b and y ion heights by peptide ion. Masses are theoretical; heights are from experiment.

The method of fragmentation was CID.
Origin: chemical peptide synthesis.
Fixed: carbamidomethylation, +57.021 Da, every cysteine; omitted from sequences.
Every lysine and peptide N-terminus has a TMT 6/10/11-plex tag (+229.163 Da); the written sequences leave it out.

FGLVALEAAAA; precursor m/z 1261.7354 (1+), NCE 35
377.2386 = 2% b1
434.2601 = 3% b2
547.3442 = 10% b3
646.4125 = 20% b4
717.4497 = 25% b5
830.5338 = 26% b6
959.5764 = 54% b7
1030.6134 = 75% b8
1101.6505 = 100% b9
1172.6876 = 96% b10

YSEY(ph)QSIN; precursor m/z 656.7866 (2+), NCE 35
246.1448 = 11% y2
333.1768 = 6% y3
393.2336 = 4% b1
461.2354 = 13% y4
480.2656 = 9% b2
609.3082 = 28% b3
704.2651 = 6% y5
833.3077 = 4% y6
852.3378 = 17% b4
980.3964 = 51% b5
1067.4285 = 100% b6
1180.5125 = 70% b7

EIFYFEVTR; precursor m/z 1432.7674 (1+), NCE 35
472.2969 = 12% b2
619.3653 = 29% b3
651.3461 = 3% y5
782.4286 = 48% b4
814.4094 = 5% y6
929.4970 = 39% b5
961.4778 = 8% y7
1058.5397 = 100% b6
1074.5619 = 78% y8
1157.6080 = 70% b7
1258.6558 = 42% b8

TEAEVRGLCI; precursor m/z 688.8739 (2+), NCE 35
292.1326 = 10% y2
331.2179 = 11% b1
458.2585 = 29% b6++
459.2473 = 3% y8++
460.2605 = 27% b2
462.2381 = 2% y4
486.7692 = 6% b7++
531.2976 = 11% b3
543.3113 = 13% b8++
618.3392 = 6% y5
623.3266 = 50% b9++
660.3402 = 100% b4
717.4076 = 86% y6
759.4086 = 15% b5
846.4502 = 5% y7
915.5097 = 3% b6
917.4873 = 29% y8
1046.5299 = 13% y9
1085.6152 = 3% b8

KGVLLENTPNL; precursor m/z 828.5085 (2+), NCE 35
246.1448 = 1% y2
343.1976 = 33% y3
444.2453 = 8% y4
485.3467 = 28% b5++
549.8680 = 35% b6++
558.2882 = 2% y5
587.4281 = 9% b1
606.8895 = 63% b7++
644.4496 = 7% b2
657.4133 = 79% b8++
687.3308 = 2% y6
705.9397 = 4% b9++
743.5180 = 16% b3
762.9611 = 100% b10++
800.4149 = 4% y7
856.6021 = 15% b4
913.4989 = 1% y8
969.6861 = 19% b5
1069.5887 = 1% y10
1098.7288 = 19% b6
1212.7716 = 16% b7
1313.8193 = 51% b8

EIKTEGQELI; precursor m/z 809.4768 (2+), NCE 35
359.2128 = 4% b1
472.2969 = 2% b2
530.3262 = 11% b5++
559.3086 = 4% y5
622.8661 = 27% b7++
687.3875 = 100% b8++
688.3512 = 20% y6
743.9295 = 95% b9++
789.3989 = 2% y7
829.5547 = 3% b3
930.6024 = 1% b4
1059.6450 = 3% b5
1116.6665 = 1% b6
1146.6567 = 3% y8
1244.7251 = 2% b7
1259.7408 = 3% y9

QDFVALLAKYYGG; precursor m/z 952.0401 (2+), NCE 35
296.1241 = 2% y3
358.2288 = 8% b1
459.1874 = 1% y4
473.2557 = 61% b2
500.7869 = 3% y7++
620.3242 = 28% b3
642.3817 = 6% y10++
715.9159 = 4% y11++
719.3926 = 40% b4
722.9500 = 100% b9++
773.4294 = 9% y12++
790.4297 = 60% b5
804.4817 = 83% b10++
816.4453 = 61% y5
886.0134 = 99% b11++
887.4824 = 72% y6
903.5137 = 44% b6
914.5241 = 85% b12++
1000.5665 = 35% y7
1016.5978 = 25% b7
1087.6349 = 13% b8
1113.6505 = 22% y8
1184.6876 = 37% y9
1283.7561 = 13% y10
1430.8245 = 29% y11
1545.8514 = 8% y12

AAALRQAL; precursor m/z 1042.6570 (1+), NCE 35
301.2073 = 6% b1
372.2444 = 24% b2
443.2816 = 48% b3
487.2987 = 7% y4
556.3656 = 52% b4
600.3828 = 6% y5
671.4199 = 11% y6
712.4667 = 100% b5
742.4570 = 14% y7
840.5253 = 30% b6
911.5624 = 52% b7

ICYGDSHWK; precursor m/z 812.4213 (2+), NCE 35
343.2543 = 11% b1
376.2757 = 21% y1
503.2849 = 10% b2
531.7474 = 2% b7++
561.2825 = 2% y7++
562.3550 = 37% y2
624.7871 = 1% b8++
641.2979 = 9% y8++
666.3483 = 9% b3
699.4139 = 12% y3
723.3697 = 5% b4
786.4460 = 95% y4
838.3967 = 100% b5
901.4730 = 4% y5
925.4287 = 12% b6
958.4944 = 15% y6
1062.4875 = 23% b7
1121.5577 = 13% y7
1248.5669 = 12% b8
1281.5884 = 18% y8

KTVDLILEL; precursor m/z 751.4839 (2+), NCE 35
451.7892 = 47% b4++
508.3312 = 34% b5++
564.8733 = 72% b6++
587.4281 = 1% b1
621.4153 = 47% b7++
685.9366 = 100% b8++
787.5442 = 1% b3
902.5712 = 5% b4
1015.6552 = 5% b5
1128.7393 = 9% b6
1241.8234 = 3% b7

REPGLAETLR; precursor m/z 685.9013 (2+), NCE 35
288.2030 = 8% y2
386.2713 = 53% b1
389.2507 = 49% y3
391.7397 = 2% b5++
427.2583 = 4% b6++
428.7480 = 2% y8++
491.7796 = 12% b7++
493.2693 = 2% y9++
515.3139 = 48% b2
518.2933 = 2% y4
542.3034 = 17% b8++
589.3304 = 17% y5
598.8455 = 39% b9++
612.3667 = 5% b3
669.3881 = 19% b4
702.4145 = 4% y6
759.4359 = 5% y7
782.4722 = 4% b5
853.5093 = 6% b6
856.4887 = 100% y8
982.5519 = 46% b7
985.5313 = 43% y9
1083.5996 = 5% b8
1196.6836 = 40% b9

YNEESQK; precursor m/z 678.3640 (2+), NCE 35
376.2757 = 36% y1
393.2336 = 51% b1
504.3343 = 28% y2
507.2765 = 33% b2
591.3663 = 100% y3
636.3190 = 72% b3
720.4089 = 69% y4
765.3616 = 82% b4
849.4515 = 31% y5
852.3937 = 26% b5
963.4944 = 92% y6
980.4523 = 38% b6

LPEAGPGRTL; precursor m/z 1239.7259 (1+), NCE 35
440.3070 = 2% b2
543.3250 = 6% y5
569.3496 = 16% b3
600.3464 = 9% y6
640.3867 = 13% b4
671.3835 = 100% y7
697.4082 = 16% b5
794.4610 = 2% b6
800.4261 = 2% y8
851.4824 = 6% b7
897.4789 = 34% y9
1007.5836 = 38% b8
1108.6312 = 21% b9